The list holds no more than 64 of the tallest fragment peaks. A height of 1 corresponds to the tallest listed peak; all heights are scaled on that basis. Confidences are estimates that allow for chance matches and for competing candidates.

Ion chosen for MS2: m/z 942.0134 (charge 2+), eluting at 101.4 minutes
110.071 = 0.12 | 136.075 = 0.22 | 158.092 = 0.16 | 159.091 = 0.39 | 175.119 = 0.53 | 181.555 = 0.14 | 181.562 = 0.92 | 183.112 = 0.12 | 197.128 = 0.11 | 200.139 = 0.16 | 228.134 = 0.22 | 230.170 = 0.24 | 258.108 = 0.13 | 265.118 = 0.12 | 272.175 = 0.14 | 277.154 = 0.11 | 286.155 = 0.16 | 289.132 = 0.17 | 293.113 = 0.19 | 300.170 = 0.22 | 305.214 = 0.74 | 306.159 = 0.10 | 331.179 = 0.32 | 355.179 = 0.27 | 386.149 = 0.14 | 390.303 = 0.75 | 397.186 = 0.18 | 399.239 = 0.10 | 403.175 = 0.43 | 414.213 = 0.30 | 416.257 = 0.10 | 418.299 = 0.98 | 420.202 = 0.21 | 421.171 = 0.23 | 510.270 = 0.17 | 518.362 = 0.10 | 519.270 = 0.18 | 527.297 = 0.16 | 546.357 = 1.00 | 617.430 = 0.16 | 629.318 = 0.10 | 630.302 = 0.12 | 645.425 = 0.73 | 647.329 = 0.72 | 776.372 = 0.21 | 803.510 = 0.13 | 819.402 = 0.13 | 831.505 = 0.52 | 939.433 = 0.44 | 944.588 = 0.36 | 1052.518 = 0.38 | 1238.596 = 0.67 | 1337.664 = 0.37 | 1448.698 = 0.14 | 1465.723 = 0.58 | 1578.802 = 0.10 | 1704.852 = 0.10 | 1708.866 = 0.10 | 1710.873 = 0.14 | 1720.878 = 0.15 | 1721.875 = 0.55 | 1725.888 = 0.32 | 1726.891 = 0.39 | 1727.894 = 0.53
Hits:
* (+304.21)-IQVWLYEQVNMR, almost certain, 99%
Formula: C80[13C]7H136N20[15N]2O22S; Theoretical neutral mass: 1882.0096 Da; Precursor error: +1.4 ppm; Bonds covered: 11 of 11; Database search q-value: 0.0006; Protein's organism: Homo sapiens; Observed mass: 1882.012 Da; Order not shown by the fragments: none
Marked peaks: y1 (175.119) | y2 (306.159) | y3 (420.202) | y4 (519.270) | y5 (647.329) | y6 (776.372) | y7 (939.433) | y8 (1052.518) | y9 (1238.596) | y10 (1337.664) | y11 (1465.723) | b1 (418.299) | b2 (546.357) | b3 (645.425) | b4 (831.505) | b5 (944.588) | y1-NH3 (158.092) | y2-NH3 (289.132) | y3-NH3 (403.175) | y5-NH3 (630.302) | y11-NH3 (1448.698) | a1 (390.303) | a2 (518.362) | a3 (617.430) | a4 (803.510) | internal QV-CO (200.139) | internal QV (228.134) | internal EQ (258.108) | internal YE-CO (265.118) | internal WL-CO (272.175) | internal LY (277.154) | internal VW (286.155) | internal YE (293.113) | internal WL (300.170) | internal VWL (399.239) | internal QVW (414.213) | internal YEQ (421.171) | internal QVWL (527.297) | immonium Y (136.075) | immonium W (159.091) | cleaved tag (305.214)

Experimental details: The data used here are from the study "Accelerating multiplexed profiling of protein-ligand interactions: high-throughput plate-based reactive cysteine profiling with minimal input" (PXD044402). The sample was prepared from Homo sapiens. Sample conditions: strain: HEK293T; material: cell lysate; extract: DBIA-labelled cysteine peptides, streptavidin enrichment. The digest was prepared with trypsin. Acquisition details: instrument Orbitrap Eclipse, fragmentation HCD.